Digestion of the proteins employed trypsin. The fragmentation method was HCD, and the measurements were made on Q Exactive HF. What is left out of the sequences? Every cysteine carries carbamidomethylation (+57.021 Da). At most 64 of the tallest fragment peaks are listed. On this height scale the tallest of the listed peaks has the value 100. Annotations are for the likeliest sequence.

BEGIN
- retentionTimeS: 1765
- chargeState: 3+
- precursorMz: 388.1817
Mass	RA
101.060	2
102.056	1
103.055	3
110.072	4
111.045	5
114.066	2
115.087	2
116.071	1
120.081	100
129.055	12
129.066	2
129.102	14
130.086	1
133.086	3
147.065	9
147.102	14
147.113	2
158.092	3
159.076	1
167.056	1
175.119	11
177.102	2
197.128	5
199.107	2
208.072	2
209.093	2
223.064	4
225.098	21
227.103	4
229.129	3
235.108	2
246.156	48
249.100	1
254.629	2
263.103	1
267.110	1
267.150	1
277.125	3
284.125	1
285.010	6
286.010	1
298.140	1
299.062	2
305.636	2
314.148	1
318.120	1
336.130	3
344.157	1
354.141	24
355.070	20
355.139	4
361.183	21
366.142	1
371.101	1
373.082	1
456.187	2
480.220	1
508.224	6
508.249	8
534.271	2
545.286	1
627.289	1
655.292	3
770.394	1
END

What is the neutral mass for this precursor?
It is 1161.523 Da, since (m/z − 1.00728) × 3 gives that value.

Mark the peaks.
mz,ion
175.119,y1
246.156,y2
361.183,y3
508.249,y4
254.629,y4²⁺
225.098,b2
354.141,b3
158.092,y1-NH3
229.129,y2-NH3
344.157,y3-NH3
336.130,b3-H2O
199.107,int EP-CO
209.093,int EP-H2O
227.103,int EP
235.108,int FD-CO
249.100,int HE-H2O
263.103,int FD
267.110,int HE
284.125,int EPG
102.056,immonium E
110.072,immonium H
120.081,immonium F

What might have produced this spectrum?
SHEPGFFDAR [very high, 99%]